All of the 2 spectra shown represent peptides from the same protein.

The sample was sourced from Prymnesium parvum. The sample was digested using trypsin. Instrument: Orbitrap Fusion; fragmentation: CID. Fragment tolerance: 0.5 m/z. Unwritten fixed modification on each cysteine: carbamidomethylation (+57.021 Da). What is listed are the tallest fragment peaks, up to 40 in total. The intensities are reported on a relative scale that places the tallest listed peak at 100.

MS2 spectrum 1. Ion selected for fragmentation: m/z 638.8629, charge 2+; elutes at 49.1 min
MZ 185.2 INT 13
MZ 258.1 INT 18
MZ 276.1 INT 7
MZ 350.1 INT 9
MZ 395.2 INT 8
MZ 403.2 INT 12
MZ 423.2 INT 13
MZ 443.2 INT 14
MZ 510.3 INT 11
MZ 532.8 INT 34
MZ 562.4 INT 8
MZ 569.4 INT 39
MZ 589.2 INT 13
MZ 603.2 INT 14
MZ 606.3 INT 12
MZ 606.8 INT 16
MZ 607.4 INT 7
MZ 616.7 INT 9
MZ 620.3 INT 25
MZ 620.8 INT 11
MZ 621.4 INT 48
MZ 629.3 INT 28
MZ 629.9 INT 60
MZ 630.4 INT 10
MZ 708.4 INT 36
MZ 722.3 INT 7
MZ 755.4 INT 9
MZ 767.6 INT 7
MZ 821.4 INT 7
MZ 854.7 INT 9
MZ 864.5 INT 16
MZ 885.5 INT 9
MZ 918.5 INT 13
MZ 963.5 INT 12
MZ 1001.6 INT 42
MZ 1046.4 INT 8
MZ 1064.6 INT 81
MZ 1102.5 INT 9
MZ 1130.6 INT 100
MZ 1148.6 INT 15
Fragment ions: 276.1 is y2+ +EK | 423.2 is y3+ +F | 510.3 is y4+ +S | 708.4 is y6+ +PT | 864.5 is y7+ +R | 963.5 is y8+ +V | 1064.6 is y9+ +T | 532.8 is y9++ | 569.4 is b5+ | 767.6 is b7+ +PT | 854.7 is b8+ +S | 1001.6 is b9+ +F | 1130.6 is b10+ +E | 258.1 is y2-H2O+ | 1046.4 is y9-H2O+ | 395.2 is b4-H2O+ | 185.2 is a2+ | 629.9 is parent-H2O++
Leading candidate: VITVRPTSFEK
Probability correct: 0.99

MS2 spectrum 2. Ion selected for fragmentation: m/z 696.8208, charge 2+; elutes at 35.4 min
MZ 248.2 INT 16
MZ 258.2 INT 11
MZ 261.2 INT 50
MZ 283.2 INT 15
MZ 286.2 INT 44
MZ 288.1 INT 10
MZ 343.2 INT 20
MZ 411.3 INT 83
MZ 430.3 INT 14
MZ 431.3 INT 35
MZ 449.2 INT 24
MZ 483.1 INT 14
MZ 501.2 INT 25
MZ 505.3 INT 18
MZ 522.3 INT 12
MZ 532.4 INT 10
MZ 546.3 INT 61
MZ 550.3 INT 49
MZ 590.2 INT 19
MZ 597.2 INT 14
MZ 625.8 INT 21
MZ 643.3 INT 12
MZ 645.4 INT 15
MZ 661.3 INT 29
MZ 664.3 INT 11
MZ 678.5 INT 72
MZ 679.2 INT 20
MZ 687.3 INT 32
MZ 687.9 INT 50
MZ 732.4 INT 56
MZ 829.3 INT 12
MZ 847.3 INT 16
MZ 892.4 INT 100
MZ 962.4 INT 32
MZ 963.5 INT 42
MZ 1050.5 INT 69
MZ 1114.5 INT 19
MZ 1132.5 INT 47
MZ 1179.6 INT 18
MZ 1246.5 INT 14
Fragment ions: 261.2 is y2+ +NK | 431.3 is y4+ +GI | 546.3 is y5+ +D | 645.4 is y6+ +V | 732.4 is y7+ +S | 892.4 is y8+ +C | 963.5 is y9+ +A | 1050.5 is y10+ +S | 1179.6 is y11+ +E | 590.2 is y11++ | 625.8 is y12++ +A | 343.2 is b4+ | 430.3 is b5+ +S | 501.2 is b6+ +A | 661.3 is b7+ +C | 847.3 is b9+ +SV | 962.4 is b10+ +D | 1132.5 is b12+ +GI | 1246.5 is b13+ +N | 643.3 is b7-H2O+ | 829.3 is b9-H2O+ | 1114.5 is b12-H2O+ | 687.9 is parent-H2O++
Leading candidate: AAAESACSVDGINK
Probability correct: 0.99

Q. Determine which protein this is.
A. Electron transfer flavoprotein subunit alpha (AB1Y20_009893, A0AB34K792).

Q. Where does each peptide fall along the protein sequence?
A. AAAESACSVDGINK (51-64), VITVRPTSFEK (154-164).

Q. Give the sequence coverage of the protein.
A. The peptides include 25 of the 322 residues of the protein (8%).